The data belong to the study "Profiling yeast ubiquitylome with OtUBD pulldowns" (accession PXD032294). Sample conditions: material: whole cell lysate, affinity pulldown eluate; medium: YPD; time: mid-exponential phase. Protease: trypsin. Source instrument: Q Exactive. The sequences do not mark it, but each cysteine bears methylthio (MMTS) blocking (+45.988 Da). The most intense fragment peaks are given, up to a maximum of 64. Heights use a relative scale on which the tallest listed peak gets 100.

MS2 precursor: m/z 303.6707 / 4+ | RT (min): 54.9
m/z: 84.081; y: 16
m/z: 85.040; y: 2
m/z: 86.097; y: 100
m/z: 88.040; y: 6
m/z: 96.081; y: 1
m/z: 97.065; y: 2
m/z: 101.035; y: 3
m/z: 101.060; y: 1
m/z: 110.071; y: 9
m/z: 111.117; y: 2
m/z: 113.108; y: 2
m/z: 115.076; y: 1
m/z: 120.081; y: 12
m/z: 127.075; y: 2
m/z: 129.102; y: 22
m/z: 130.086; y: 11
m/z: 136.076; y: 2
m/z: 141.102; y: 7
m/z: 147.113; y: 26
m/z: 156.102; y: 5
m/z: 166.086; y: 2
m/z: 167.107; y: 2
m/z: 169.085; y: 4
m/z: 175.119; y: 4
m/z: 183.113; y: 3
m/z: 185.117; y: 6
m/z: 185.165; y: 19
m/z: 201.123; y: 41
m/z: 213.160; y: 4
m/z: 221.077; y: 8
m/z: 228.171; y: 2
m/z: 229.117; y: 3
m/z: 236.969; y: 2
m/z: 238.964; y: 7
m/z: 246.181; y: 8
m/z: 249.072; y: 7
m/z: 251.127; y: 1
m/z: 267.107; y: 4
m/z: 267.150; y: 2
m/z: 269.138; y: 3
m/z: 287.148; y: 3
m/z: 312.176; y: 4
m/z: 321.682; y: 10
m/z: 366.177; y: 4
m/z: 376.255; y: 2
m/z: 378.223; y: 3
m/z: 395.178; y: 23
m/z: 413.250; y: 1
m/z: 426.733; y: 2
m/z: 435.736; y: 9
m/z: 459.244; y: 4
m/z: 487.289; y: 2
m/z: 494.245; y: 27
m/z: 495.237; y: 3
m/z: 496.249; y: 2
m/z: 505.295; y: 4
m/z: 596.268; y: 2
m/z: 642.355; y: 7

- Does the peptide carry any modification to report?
  No reportable modification.

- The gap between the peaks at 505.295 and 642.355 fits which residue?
  Difference 137.060, in line with histidine (H) (residue mass 137.059).

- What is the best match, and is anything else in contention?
  1. DIIDIHETKK, probability 98%

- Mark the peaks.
  84.081 -> immonium K-NH3, 86.097 -> immonium L/I, 88.040 -> a1, 110.071 -> immonium H, 129.102 -> y1-H2O, 130.086 -> y1-NH3, 147.113 -> y1, 201.123 -> a2, 229.117 -> b2, 267.107 -> int(HE), 321.682 -> y5^2, 366.177 -> int(DIH), 376.255 -> y3, 378.223 -> y6^2, 426.733 -> y7-H2O^2, 435.736 -> y7^2, 487.289 -> y4-H2O, 496.249 -> int(HETK), 505.295 -> y4, 642.355 -> y5

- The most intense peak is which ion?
  At m/z 86.097 the ion is immonium L/I, which denotes the immonium ion of leucine or isoleucine.

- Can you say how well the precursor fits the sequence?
  Since the calculated m/z is 303.6712, the error works out to -1.7 ppm.